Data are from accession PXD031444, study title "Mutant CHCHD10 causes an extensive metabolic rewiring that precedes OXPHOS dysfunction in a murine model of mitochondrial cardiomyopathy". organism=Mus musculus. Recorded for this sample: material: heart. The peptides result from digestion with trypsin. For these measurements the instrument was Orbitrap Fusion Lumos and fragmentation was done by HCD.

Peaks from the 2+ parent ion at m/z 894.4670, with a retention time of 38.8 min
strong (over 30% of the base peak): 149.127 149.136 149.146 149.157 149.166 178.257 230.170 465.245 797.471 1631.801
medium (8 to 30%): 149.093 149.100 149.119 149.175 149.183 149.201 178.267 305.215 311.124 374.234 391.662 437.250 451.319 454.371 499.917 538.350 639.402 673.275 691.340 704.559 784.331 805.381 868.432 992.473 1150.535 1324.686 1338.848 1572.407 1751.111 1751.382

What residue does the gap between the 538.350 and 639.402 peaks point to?
The two peaks differ by 101.052; this matches threonine (T), residue mass 101.048.

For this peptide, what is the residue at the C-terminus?
K, lysine.

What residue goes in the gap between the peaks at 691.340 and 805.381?
The difference is 114.041, which corresponds to asparagine (N), residue mass 114.043.

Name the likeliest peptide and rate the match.
1) [TMTpro]-C[Carbamidomethyl]PENWGTTSK[TMTpro]: very strong, 99%

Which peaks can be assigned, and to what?
b1	465.245
y5	797.471
a1	437.250
whole tag	305.215
y3	639.402
b4	805.381
y1	451.319
b3	691.340
y2	538.350